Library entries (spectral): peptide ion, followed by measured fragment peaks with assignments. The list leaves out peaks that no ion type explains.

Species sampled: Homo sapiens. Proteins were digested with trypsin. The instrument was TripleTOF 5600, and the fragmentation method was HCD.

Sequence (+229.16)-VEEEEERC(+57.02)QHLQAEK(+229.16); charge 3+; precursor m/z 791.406
110.07 | 156 [imm H]; 112.09 | 36 [imm R-NH3]; 230.17 | 1000 [cleaved tag]; 301.24 | 119 [a1+]; 329.24 | 124 [b1+]; 376.28 | 190 [y1+]; 458.28 | 131 [b2+]; 505.32 | 63 [y2+];
576.35 | 106 [y3+]; 587.32 | 81 [b3+]; 704.42 | 72 [y4+]; 716.38 | 85 [b4+]; 845.42 | 99 [b5+]; 974.45 | 101 [b6+]; 1113.54 | 65 [b7-NH3+]
Certainty: 0.99